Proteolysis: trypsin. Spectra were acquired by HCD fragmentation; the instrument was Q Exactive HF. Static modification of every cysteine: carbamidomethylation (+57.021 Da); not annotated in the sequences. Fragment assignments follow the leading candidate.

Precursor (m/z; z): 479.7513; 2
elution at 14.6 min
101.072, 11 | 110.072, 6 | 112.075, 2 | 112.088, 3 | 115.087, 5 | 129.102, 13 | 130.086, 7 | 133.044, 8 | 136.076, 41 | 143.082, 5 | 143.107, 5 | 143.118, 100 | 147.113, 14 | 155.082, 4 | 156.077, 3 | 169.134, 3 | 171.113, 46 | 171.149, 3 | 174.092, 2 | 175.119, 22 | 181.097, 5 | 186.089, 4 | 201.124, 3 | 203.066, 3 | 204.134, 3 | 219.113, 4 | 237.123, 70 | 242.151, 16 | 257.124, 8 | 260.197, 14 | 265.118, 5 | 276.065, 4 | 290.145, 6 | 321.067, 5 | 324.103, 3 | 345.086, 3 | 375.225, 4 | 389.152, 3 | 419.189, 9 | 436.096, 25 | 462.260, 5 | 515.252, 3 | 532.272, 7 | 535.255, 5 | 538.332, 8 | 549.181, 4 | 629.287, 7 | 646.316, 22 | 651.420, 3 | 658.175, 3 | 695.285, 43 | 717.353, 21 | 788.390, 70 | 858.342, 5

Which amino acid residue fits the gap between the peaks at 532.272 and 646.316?
The residue mass of asparagine (N) is 114.043, which matches the gap of 114.044.

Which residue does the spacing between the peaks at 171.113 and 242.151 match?
The step is 71.038; alanine (A) has residue mass 71.037 and matches it.

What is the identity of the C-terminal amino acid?
Arginine [R].

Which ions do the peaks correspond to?
  175.119 y1
  290.145 y2
  419.189 y3
  532.272 y4
  646.316 y5
  717.353 y6
  788.390 y7
  171.113 b2
  242.151 b3
  629.287 y5-NH3
  143.118 a2
  115.087 AA-CO internal
  143.082 AA internal
  186.089 AN internal
  257.124 AAN internal
  112.088 imm R-NH3

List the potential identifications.
AVAANIEDR
Certainty: 0.99

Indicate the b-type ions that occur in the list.
b2 and b3.